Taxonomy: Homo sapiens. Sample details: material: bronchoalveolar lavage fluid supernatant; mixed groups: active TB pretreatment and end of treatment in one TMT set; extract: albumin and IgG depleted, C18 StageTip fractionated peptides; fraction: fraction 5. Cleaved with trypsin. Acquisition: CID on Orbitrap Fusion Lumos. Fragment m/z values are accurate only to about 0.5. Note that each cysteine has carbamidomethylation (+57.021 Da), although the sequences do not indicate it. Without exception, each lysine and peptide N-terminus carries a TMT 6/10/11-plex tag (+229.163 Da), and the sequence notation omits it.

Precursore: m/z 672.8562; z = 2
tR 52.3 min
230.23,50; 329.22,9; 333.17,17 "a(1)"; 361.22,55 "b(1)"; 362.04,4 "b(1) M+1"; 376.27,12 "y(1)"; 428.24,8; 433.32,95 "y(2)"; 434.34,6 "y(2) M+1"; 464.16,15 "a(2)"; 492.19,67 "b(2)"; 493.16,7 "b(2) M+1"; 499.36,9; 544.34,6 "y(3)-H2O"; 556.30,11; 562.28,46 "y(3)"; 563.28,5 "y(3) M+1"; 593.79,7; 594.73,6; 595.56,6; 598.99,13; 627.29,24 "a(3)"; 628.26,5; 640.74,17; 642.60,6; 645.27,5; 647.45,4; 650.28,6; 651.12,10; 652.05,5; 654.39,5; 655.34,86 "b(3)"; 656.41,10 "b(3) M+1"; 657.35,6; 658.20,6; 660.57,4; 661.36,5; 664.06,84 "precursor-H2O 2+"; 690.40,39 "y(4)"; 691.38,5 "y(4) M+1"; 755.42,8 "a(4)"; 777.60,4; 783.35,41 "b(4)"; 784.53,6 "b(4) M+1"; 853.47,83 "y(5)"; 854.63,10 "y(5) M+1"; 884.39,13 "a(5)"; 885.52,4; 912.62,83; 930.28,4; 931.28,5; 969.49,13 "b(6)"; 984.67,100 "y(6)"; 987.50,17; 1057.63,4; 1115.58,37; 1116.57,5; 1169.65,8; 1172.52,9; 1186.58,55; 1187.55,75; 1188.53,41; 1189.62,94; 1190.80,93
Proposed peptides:
  MMYQEGK, firm, 99%
Modified residues: only the fixed ones
Chemical formula: C53[13C]8H99N11[15N]2O16S2
Calculated monoisotopic mass: 1343.6983 Da
Mass error: -0.4 ppm
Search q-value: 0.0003
Taxon: Homo sapiens